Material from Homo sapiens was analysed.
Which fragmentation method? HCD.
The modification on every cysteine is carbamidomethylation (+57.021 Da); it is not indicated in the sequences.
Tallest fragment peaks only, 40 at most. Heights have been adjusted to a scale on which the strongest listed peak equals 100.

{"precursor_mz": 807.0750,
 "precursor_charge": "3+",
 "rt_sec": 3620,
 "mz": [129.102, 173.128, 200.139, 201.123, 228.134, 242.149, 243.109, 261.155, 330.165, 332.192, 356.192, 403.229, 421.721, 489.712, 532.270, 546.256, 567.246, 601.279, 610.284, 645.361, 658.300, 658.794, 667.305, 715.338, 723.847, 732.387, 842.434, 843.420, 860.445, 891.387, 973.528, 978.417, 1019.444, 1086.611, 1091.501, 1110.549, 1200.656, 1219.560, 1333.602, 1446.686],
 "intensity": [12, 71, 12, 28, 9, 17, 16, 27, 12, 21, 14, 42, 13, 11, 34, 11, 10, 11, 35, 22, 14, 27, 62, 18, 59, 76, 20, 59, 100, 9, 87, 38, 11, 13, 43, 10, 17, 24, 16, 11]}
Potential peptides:
1. SIEM[+15.9949]SREELQNLIQSLEAANK [very strong]
Chemical formula: C100H171N29O38S | Precursor mass error: -1.2 ppm | Share of listed intensity explained: 96% | Cleavages seen: 14 of 20 | Protein: COMM domain-containing protein 8 (COMMD8, Q9NX08) | Location: 157-177 | Organism: Homo sapiens
Peaks accounted for:
| m/z | ion |
|---|---|
| 860.445 | y8 |
| 973.528 | y9 |
| 732.387 | y7 |
| 173.128 | a2 |
| 667.305 | b11++ |
| 723.847 | b12++ |
| 843.420 | y8-NH3 |
| 1091.501 | b9 |
| 403.229 | y4 |
| 978.417 | b8 |
| 610.284 | b10++ |
| 532.270 | y5 |
| 201.123 | b2 |
| 658.794 | b11-NH3++ |
| 261.155 | y2 |
| 1219.560 | b10 |
| 645.361 | y6 |
| 332.192 | y3 |
| 842.434 | y8-H2O |
| 715.338 | b12-NH3++ |
| 242.149 | internal-LQ |
| 1200.656 | y11 |
| 243.109 | internal-QN |
| 1333.602 | b11 |
| 658.300 | b11-H2O++ |
| 356.192 | internal-LQN |
| 421.721 | y8-H2O++ |
| 1086.611 | y10 |
| 129.102 | y1-H2O |
| 200.139 | internal-NL-CO |
| 330.165 | b3 |
| 489.712 | b8++ |
| 546.256 | b9++ |
| 601.279 | b10-H2O++ |
| 1446.686 | b12 |
| 228.134 | internal-NL |